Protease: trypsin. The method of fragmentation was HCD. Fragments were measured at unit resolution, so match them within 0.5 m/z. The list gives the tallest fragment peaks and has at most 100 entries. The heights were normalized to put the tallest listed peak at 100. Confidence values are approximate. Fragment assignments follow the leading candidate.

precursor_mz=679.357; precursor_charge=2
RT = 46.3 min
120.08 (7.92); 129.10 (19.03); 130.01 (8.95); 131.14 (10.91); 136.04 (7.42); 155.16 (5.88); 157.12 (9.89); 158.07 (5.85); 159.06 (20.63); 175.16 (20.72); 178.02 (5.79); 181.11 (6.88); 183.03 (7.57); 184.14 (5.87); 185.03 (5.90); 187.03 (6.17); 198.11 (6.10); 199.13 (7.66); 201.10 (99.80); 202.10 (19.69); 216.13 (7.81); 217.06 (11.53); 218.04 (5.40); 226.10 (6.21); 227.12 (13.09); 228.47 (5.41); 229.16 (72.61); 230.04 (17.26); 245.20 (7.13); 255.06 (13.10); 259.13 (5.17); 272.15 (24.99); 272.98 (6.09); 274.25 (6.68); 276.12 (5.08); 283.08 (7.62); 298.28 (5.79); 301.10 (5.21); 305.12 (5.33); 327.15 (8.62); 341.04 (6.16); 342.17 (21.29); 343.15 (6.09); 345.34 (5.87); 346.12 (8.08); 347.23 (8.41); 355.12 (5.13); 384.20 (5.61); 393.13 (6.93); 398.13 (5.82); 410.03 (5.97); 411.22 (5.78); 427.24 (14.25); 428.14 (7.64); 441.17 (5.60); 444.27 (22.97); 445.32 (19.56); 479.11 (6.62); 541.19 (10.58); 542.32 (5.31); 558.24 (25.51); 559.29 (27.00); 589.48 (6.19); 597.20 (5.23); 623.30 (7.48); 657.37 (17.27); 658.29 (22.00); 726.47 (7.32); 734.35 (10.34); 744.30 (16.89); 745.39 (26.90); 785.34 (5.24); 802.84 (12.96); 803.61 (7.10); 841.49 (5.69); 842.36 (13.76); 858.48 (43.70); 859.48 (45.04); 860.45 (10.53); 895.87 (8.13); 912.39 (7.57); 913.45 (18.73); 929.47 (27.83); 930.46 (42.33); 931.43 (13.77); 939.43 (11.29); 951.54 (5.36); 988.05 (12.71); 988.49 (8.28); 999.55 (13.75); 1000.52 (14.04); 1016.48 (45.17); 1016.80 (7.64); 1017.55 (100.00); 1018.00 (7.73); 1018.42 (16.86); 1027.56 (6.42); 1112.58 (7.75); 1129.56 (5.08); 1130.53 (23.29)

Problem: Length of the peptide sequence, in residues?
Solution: The peptide has 13 residues.

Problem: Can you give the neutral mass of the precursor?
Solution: It comes to 1356.699 Da, via (m/z − 1.00728) × 2.

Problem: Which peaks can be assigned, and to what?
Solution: 175.16 = y1 +R, 276.12 = y2 +T, 347.23 = y3 +A, 444.27 = y4 +P, 558.24 = y5 +N, 657.37 = y6 +V, 744.30 = y7 +S, 858.48 = y8 +N, 929.47 = y9 +A, 1016.48 = y10 +S, 1129.56 = y11 +L, 229.16 = b2 +DL, 342.17 = b3 +L, 157.12 = y1-H2O, 259.13 = y2-NH3, 427.24 = y4-NH3, 541.19 = y5-NH3, 726.47 = y7-H2O, 841.49 = y8-NH3, 912.39 = y9-NH3, 1112.58 = y11-NH3, 597.20 = b6-NH3, 201.10 = a2

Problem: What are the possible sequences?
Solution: DLLSANSVNPATR
Chance of being right: 99%

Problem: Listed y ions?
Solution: y1, y2, y3, y4, y5, y6, y7, y8, y9, y10 and y11.

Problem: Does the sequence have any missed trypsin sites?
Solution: No missed sites.

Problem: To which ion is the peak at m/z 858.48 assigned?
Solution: The ion y8 accounts for m/z 858.48: the last 8 residues (NSVNPATR), charge 1+.

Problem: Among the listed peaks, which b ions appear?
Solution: b2 and b3.